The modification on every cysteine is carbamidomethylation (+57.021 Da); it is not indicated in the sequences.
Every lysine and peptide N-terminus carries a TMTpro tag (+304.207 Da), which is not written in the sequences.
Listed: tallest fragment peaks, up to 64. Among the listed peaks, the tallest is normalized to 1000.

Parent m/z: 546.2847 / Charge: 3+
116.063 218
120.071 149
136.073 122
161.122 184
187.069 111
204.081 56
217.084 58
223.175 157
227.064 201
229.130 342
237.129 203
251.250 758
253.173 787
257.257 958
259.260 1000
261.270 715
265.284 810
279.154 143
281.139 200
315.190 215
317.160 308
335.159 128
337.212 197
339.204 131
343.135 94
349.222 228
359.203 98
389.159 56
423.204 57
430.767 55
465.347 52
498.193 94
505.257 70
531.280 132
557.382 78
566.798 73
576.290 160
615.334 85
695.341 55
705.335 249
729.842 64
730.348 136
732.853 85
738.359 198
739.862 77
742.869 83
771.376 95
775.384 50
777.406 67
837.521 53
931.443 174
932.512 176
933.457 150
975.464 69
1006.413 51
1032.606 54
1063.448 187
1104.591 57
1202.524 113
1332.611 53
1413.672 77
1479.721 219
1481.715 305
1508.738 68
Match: LRGGEDEAVCAR
Conf.: probable, 90%
Other contenders: none close
Molecular formula: C60[13C]7H114N20[15N]2O23S | Calculated mass: 1635.8323 Da | Error: -0.0 ppm | Explained intensity: 12% | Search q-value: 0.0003 | Neutral mass: 1635.832 Da | Residues whose order the peaks leave open: L1-R2, G3-D6, V9-R12
Annotation: 505.257 (y4) | 576.290 (y5) | 705.335 (y6) | 1063.448 (y10) | 932.512 (b6) | 531.280 (b7^2+) | 566.798 (b8^2+) | 229.130 (y2-NH3) | 389.159 (y3-NH3) | 1202.524 (y11-NH3)

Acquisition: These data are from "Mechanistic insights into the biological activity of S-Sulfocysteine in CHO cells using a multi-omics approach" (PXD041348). The sample was prepared from Cricetulus griseus. Experimental condition: run type: fraction series; strain: CHO-K1 GS; material: cells; extract: tryptic peptides, high pH reversed-phase fraction; fraction: fraction 1. Enzyme used for proteolysis: trypsin. Instrument used: timsTOF Pro.